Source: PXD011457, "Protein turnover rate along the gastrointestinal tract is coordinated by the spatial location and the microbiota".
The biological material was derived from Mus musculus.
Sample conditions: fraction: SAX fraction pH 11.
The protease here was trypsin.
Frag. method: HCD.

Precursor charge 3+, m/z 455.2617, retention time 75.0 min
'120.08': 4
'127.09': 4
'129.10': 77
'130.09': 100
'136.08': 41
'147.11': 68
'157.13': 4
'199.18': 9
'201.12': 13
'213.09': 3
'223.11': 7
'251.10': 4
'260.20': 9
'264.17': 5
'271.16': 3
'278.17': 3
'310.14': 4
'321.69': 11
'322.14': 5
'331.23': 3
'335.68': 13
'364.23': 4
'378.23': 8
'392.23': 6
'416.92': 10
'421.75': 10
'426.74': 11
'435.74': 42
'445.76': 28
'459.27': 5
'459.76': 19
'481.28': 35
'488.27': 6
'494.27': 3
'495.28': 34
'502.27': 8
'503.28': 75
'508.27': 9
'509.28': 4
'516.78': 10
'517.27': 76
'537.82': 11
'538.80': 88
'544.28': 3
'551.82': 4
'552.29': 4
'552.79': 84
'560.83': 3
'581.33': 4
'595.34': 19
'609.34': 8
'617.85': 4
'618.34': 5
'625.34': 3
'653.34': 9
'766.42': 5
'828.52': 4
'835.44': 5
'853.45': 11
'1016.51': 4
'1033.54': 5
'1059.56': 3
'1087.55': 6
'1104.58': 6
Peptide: DLRREISYAIK, probability 99%
PTMs: none
Calculated mass: 1362.7619 Da
Precursor mass error: +1.0 ppm
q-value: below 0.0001
Interpreted peaks: y1-H2O = 129.10, y1-NH3 = 130.09, imm(Y) = 136.08, y1 = 147.11, a2 = 201.12, internal SY-CO = 223.11, internal SY = 251.10, y2 = 260.20, b4^2 = 271.16, internal SYA = 322.14, y3 = 331.23, b5^2 = 335.68, b6^2 = 392.23, y10^3 = 416.92, b7-H2O^2 = 426.74, b7^2 = 435.74, b8-H2O^2 = 508.27, b8^2 = 517.27, b9-NH3^2 = 544.28, b9^2 = 552.79, y5 = 581.33, b10^2 = 609.34, b5-NH3 = 653.34, b6-NH3 = 766.42, b7-NH3 = 853.45, b8-NH3 = 1016.51, b8 = 1033.54, b9-NH3 = 1087.55, b9 = 1104.58